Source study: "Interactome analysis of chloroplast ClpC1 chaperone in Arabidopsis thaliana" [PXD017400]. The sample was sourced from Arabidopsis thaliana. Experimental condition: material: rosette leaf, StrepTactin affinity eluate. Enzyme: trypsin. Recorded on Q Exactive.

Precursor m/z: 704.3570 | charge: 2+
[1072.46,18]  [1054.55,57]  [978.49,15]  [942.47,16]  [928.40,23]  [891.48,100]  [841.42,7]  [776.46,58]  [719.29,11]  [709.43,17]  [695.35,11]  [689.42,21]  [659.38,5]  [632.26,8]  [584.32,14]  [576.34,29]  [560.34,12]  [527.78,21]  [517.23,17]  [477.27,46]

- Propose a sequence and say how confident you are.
  #1 (-17.03)-QELYDSLVSKDK (0.99)

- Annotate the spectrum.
  y8	891.48
y7	776.46
y9	1054.55
y4	477.27
y5	576.34
y9 2+	527.78
y6	689.42
b4	517.23
y10 2+	584.32
b6	719.29
p-H2O 2+	695.35
b5	632.26